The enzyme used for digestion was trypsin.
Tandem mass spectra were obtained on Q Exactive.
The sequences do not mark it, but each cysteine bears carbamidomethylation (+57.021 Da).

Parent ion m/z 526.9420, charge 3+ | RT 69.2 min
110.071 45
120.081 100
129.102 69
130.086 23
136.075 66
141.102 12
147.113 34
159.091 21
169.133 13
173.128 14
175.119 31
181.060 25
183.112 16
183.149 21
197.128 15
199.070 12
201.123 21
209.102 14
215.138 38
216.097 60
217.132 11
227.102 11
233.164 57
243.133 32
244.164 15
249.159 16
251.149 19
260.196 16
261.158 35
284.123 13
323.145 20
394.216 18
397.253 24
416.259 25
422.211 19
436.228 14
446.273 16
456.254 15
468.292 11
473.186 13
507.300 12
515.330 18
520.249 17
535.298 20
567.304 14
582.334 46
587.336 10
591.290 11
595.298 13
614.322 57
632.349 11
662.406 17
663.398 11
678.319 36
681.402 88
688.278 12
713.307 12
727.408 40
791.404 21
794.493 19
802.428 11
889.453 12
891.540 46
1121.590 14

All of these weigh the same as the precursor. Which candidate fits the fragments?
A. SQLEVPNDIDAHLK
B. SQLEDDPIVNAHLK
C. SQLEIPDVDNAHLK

Option: B; peptide: SQLEDDPIVNAHLK.

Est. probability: 99%
Annotation:
imm H: 110.071
y_1-H2O: 129.102
y_1-NH3: 130.086
y_1: 147.113
b_2-NH3: 199.070
b_2: 216.097
y_2: 260.196
internal NAH: 323.145
y_3: 397.253
internal VNAH: 422.211
internal NAHL: 436.228
y_8++: 446.273
y_4: 468.292
internal LEDD: 473.186
y_5: 582.334
internal PIVNAH: 632.349
y_6: 681.402
b_6: 688.278
y_7: 794.493
y_8: 891.540
y_10: 1121.590